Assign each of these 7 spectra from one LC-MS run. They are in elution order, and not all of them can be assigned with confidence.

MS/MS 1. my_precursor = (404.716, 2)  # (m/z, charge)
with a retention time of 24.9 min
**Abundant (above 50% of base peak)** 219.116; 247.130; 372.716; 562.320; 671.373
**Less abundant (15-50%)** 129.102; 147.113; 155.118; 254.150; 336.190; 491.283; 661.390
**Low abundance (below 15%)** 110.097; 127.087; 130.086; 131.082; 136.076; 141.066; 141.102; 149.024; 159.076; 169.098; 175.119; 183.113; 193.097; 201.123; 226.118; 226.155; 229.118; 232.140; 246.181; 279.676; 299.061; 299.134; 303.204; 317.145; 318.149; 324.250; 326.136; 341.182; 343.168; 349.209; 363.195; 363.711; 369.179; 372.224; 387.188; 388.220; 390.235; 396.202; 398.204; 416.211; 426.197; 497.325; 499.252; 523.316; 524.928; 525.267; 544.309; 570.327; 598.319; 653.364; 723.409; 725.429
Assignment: M[Oxidation]VATSGVK [confident]
Peak assignments: 562.32 (y6), 372.72 (precursor-CH4SO(2+)), 219.12 (a2), 254.15 (b3-CH4SO), 491.28 (y5), 661.39 (y7), 147.11 (y1), 129.10 (y1-H2O), 390.24 (y4), 396.20 (precursor-NH3(2+)), 130.09 (y1-NH3), 318.15 (b3), 544.31 (y6-H2O), 303.20 (y3), 499.25 (b6-CH4SO), 598.32 (b7-CH4SO), 246.18 (y2), 317.15 (internal-ATSG), 183.11 (b2-CH4SO), 372.22 (y4-H2O)

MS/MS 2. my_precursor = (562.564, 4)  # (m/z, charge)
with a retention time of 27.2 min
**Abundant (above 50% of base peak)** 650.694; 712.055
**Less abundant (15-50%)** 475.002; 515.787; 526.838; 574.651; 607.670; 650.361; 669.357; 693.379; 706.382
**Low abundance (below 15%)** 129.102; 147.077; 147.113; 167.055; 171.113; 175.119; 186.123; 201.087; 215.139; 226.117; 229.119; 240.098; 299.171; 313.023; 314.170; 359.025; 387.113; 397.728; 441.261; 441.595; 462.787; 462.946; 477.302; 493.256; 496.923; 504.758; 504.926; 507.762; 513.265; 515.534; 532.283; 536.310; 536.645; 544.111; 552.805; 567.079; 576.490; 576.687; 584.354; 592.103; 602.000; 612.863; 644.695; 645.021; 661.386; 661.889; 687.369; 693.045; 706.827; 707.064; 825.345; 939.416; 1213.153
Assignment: IGQQVDREPGDVATPPRKRK [confident]
Peak assignments: 712.06 (y19(3+)), 650.69 (y17(3+) 13C), 607.67 (y16(3+)), 693.38 (y18(3+) 13C), 650.36 (y17(3+)), 574.65 (y15(3+)), 526.84 (y9(2+)), 129.10 (y1-H2O), 693.05 (y18(3+)), 477.30 (y8(2+)), 612.86 (y11(2+)), 536.31 (y14(3+)), 441.60 (y12(3+) 13C), 584.35 (y10(2+)), 299.17 (b3), 441.26 (y12(3+)), 661.39 (y12(2+)), 147.11 (y1), 171.11 (b2)

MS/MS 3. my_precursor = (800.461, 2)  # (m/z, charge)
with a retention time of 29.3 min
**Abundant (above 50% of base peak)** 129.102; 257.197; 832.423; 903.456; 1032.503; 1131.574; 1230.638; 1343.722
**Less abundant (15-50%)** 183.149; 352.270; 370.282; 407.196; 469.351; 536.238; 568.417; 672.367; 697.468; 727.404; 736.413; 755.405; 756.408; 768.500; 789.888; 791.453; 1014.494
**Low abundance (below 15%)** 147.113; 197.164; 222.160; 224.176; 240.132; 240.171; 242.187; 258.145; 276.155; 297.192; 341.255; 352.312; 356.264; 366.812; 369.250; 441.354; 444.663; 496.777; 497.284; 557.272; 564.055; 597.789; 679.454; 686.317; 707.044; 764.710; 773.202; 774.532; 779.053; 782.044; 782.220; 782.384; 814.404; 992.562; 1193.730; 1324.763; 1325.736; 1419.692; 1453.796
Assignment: KKIVVEAPAKEMEK [confident]
Peak assignments: 1131.57 (y10), 832.42 (y7), 1032.50 (y9), 1230.64 (y11), 1343.72 (y12), 903.46 (y8), 129.10 (y1-H2O), 257.20 (b2), 370.28 (b3), 736.41 (y13(2+)), 568.42 (b5), 469.35 (b4), 791.45 (precursor-H2O(2+)), 768.50 (b7), 727.40 (b13(2+)), 407.20 (y3), 672.37 (y12(2+)), 352.27 (b3-H2O), 697.47 (b6), 536.24 (y4), 1014.49 (y9-H2O), 686.32 (internal-PAKEME), 1193.73 (b11), 276.16 (y2), 1453.80 (b13), 814.40 (y7-H2O), 1324.76 (b12), 441.35 (a4), 147.11 (y1), 258.15 (y2-H2O), 341.26 (internal-KIV), 240.17 (b2-NH3), 679.45 (b6-H2O), 242.19 (internal-KI), 557.27 (internal-PAKEM), 297.19 (internal-PAK)

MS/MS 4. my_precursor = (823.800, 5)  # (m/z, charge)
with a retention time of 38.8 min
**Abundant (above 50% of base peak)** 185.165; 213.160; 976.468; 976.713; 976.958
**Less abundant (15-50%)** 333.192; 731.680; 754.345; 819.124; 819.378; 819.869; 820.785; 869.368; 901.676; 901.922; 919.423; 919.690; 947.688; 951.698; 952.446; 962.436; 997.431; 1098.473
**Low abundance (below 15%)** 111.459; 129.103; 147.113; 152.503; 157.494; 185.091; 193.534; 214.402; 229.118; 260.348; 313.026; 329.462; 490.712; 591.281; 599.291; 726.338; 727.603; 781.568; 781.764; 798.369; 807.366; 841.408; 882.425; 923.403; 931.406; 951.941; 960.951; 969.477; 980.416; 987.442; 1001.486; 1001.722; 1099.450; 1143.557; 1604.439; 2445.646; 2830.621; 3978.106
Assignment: IVVEAPAKEMEKVEEM[Oxidation]PHKPQKDEDLTQDYEEWK [tentative] or IVVEAPAKEM[Oxidation]EKVEEMPHKPQKDEDLTQDYEEWK [tentative]
Peak assignments, taking the likeliest candidate: 185.17 (a2), 213.16 (b2), 869.37 (y6), 754.35 (y5), 997.43 (y7), 1098.47 (y8), 333.19 (y2), 962.44 (y15(2+)), 129.10 (y1-H2O), 980.42 (y7-NH3), 1143.56 (y18(2+)), 490.71 (y7-NH3(2+)), 147.11 (y1), 591.28 (y4)

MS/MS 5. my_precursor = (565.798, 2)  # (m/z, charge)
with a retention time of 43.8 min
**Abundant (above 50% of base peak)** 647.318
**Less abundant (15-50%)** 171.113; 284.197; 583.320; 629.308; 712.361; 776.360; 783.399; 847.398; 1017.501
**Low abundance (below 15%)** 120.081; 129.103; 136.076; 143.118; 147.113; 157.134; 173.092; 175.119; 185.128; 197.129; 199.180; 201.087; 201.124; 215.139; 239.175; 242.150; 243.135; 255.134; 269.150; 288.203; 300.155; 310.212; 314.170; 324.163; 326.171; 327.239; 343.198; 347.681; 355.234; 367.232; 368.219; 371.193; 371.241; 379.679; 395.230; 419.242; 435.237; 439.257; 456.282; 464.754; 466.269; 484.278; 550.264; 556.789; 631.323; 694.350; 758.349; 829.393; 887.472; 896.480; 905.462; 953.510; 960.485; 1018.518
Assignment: LGLAEPDM[Oxidation]LR [confident]
Peak assignments: 647.32 (y5), 847.40 (y7), 583.32 (y5-CH4SO), 776.36 (y6), 629.31 (y5-H2O), 284.20 (b3), 783.40 (y7-CH4SO), 171.11 (b2), 1017.50 (y9), 712.36 (y6-CH4SO), 371.19 (internal-GLAE), 242.15 (internal-GLA), 201.09 (internal-AE), 185.13 (internal-LA), 456.28 (a5), 953.51 (y9-CH4SO), 324.16 (y5(2+)), 435.24 (y3), 327.24 (a4), 175.12 (y1), 355.23 (b4), 314.17 (internal-LAE), 143.12 (a2), 371.24 (y3-CH4SO), 960.49 (y8), 157.13 (internal-LA-CO), 484.28 (b5), 379.68 (y6-H2O(2+)), 758.35 (y6-H2O), 173.09 (internal-AE-CO), 556.79 (precursor-H2O(2+)), 829.39 (y7-H2O), 896.48 (y8-CH4SO), 288.20 (y2), 466.27 (b5-H2O), 550.26 (y4)

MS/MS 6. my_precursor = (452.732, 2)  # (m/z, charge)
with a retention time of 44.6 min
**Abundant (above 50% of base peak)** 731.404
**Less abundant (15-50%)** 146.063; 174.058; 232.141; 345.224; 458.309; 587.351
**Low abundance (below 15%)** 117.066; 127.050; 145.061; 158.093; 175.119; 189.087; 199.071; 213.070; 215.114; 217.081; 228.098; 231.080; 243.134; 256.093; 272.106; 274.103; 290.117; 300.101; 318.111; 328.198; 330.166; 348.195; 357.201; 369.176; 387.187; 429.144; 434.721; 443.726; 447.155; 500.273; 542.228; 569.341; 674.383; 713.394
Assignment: [Acetyl]-MGSELIGR [confident]
Peak assignments: 731.40 (y7), 458.31 (y4), 146.06 (a1), 345.22 (y3), 587.35 (y5), 174.06 (b1), 232.14 (y2), 674.38 (y6), 713.39 (y7-H2O), 357.20 (y7-H2O(2+)), 231.08 (b2), 256.09 (internal-GSE-H2O), 429.14 (b4-H2O), 300.10 (b3-H2O), 443.73 (precursor-H2O(2+)), 175.12 (y1), 569.34 (y5-H2O), 387.19 (internal-GSEL), 274.10 (internal-GSE), 199.07 (internal-SE-H2O), 447.16 (b4), 145.06 (internal-GS), 318.11 (b3), 290.12 (a3), 215.11 (y2-NH3), 217.08 (internal-SE), 117.07 (internal-GS-CO), 127.05 (internal-GS-H2O), 158.09 (y1-NH3), 328.20 (y3-NH3), 243.13 (internal-EL), 213.07 (b2-H2O), 189.09 (internal-SE-CO), 542.23 (b5-H2O), 330.17 (internal-SEL)

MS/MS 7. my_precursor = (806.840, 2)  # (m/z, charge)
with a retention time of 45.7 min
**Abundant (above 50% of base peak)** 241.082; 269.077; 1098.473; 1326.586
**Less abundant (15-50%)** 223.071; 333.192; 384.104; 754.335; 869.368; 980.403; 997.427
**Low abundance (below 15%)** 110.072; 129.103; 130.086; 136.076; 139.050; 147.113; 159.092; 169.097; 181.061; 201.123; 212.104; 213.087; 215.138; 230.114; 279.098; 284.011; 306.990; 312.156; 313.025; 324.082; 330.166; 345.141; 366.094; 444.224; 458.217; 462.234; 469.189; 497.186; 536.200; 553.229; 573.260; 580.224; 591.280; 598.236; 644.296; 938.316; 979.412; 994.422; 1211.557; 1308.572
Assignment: [Acetyl]-DEDLTQDYEEWK [confident]
Peak assignments: 269.08 (b2-H2O), 1326.59 (y10), 1098.47 (y8), 384.10 (b3-H2O), 869.37 (y6), 997.43 (y7), 333.19 (y2), 754.34 (y5), 980.40 (y7-NH3), 1211.56 (y9), 497.19 (b4-H2O), 598.24 (b5-H2O), 444.22 (y3-H2O), 147.11 (y1), 462.23 (y3), 1308.57 (y10-H2O), 345.14 (internal-TQD), 591.28 (y4), 979.41 (y7-H2O), 130.09 (y1-NH3), 129.10 (y1-H2O), 279.10 (internal-DY), 215.14 (internal-LT), 330.17 (internal-DLT), 136.08 (imm Y), 230.11 (internal-TQ), 536.20 (internal-QDYE), 312.16 (internal-DLT-H2O), 212.10 (internal-TQ-H2O), 159.09 (imm W)

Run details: The sample was sourced from Homo sapiens. Protein cleavage by trypsin. The technique used to fragment the peptides was HCD.